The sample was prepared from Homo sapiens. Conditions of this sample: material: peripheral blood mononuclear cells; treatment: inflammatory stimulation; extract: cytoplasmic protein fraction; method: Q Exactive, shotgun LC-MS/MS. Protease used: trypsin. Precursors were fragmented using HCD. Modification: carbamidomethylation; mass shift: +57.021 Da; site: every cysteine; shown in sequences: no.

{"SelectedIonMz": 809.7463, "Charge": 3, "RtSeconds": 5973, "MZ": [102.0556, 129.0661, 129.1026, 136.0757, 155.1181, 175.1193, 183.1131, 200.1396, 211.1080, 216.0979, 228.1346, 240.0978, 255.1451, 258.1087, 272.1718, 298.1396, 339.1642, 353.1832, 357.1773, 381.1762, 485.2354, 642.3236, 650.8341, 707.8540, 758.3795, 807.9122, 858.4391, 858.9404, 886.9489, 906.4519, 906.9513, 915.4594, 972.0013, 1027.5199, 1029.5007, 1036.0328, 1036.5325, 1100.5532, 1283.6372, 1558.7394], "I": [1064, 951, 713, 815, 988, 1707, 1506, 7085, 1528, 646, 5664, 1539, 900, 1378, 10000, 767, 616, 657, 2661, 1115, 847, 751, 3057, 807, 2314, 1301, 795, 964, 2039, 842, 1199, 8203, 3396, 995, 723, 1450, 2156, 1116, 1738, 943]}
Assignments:
- 175.1193: y1
- 272.1718: y2
- 650.8341: y13^2
- 707.8540: y14^2
- 758.3795: y15^2
- 807.9122: y16^2
- 858.4391: y17^2
- 886.9489: y18^2
- 915.4594: y19^2
- 972.0013: y20^2
- 1036.0328: y21^2
- 1100.5532: y22^2
- 228.1346: b2
- 357.1773: b3
- 485.2354: b4
- 255.1451: y2-NH3
- 1283.6372: y13-NH3
- 642.3236: y13-NH3^2
- 906.4519: y19-H2O^2
- 906.9513: y19-NH3^2
- 1027.5199: y21-NH3^2
- 211.1080: b2-NH3
- 339.1642: b3-H2O
- 200.1396: a2
- 216.0979: internal-TN
- 240.0978: internal-EQ-H2O
- 258.1087: internal-EQ
- 102.0556: E immonium
- 858.9404: y17^2 iso1
- 1036.5325: y21^2 iso1
Peptide candidates:
- NLEQLGGTVTNPGGSGTSSRLEPR (0.99)
Calculated mass: 2426.2150 Da | Cleavages seen: 12 of 23 | Source protein: Syntaxin-binding protein 2 (STXBP2, Q15833) | Protein's organism: Homo sapiens | Stretches of unproven order: N1-L2, P12-E22